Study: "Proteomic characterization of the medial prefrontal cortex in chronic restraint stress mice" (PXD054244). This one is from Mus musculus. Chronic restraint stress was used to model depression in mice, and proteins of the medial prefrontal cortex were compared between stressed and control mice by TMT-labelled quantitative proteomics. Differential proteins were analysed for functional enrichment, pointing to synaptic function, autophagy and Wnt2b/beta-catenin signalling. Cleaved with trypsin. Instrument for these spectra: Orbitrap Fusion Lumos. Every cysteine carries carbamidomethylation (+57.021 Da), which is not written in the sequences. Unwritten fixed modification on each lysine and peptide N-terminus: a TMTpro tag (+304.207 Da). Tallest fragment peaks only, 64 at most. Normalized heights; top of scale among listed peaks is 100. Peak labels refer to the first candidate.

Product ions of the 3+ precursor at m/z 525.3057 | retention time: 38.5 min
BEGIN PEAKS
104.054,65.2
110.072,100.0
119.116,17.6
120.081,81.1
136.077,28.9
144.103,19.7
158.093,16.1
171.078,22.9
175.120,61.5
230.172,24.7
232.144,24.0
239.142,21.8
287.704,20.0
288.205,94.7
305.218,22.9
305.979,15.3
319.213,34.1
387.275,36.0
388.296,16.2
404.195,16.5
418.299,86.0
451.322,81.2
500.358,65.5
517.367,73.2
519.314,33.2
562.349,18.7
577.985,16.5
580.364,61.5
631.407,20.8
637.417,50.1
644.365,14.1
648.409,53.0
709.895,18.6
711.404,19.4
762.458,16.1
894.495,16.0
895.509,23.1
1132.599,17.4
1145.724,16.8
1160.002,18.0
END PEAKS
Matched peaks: y1 +K = 451.322, y2 +E = 580.364, y3 +M = 711.404, b1 +L = 418.299, b2 +V = 517.367, b3 +M = 648.409, b4 +N = 762.458, y2-H2O = 562.349, immonium M = 104.054, whole tag = 305.218
Candidate peptides:
  LVMNTMEK, 0.99
Mass error: +5.6 ppm
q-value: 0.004
Protein's organism: Mus musculus
Measured neutral mass: 1572.895 Da
Residues the ladder does not order: none